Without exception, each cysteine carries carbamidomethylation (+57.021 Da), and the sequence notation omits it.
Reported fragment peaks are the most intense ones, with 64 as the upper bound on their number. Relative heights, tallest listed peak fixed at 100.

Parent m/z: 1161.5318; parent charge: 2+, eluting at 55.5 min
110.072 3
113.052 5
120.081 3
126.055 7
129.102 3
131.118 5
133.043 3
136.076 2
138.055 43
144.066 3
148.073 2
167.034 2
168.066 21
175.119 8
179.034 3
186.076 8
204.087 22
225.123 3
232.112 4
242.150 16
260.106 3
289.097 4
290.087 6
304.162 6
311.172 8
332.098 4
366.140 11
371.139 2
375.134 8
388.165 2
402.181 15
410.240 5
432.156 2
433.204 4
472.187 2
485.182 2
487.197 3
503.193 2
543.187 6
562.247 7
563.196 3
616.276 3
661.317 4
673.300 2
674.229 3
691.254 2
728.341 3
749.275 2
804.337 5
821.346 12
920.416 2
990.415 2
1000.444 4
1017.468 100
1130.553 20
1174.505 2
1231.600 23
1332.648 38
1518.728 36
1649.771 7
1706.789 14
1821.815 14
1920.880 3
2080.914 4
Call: IQCVDGMWTTLPVCVEEER (confident, 99%)
Chemical formula: C98H156N26O33S3 | Calculated monoisotopic mass: 2321.0490 Da | Precursor error: +0.0 ppm | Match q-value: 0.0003 | Source protein: Complement factor H-related protein C (Cfhr4, Q0KHD3) | Residues: 374-392
Matched peaks: {"175.119": "y1", "304.162": "y2", "433.204": "y3", "562.247": "y4", "661.317": "y5", "821.346": "y6", "920.416": "y7", "1017.468": "y8", "1130.553": "y9", "1231.600": "y10", "1332.648": "y11", "1518.728": "y12", "1649.771": "y13", "1706.789": "y14", "1821.815": "y15", "1920.880": "y16", "2080.914": "y17", "242.150": "b2", "402.181": "b3", "616.276": "b5", "673.300": "b6", "804.337": "b7", "990.415": "b8", "1000.444": "y8-17", "225.123": "b2-17", "1174.505": "b10-18", "232.112": "int. CV-28", "260.106": "int. CV", "289.097": "int. QC", "375.134": "int. CVD", "388.165": "int. QCV", "432.156": "int. CVDG", "503.193": "int. QCVD", "133.043": "imm(C(cam))"}

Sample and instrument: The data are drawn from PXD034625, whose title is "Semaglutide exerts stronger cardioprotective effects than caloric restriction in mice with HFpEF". The sample is from Mus musculus. Sample details: material: blood plasma. Digestion was done with trypsin. Fragmentation method: HCD.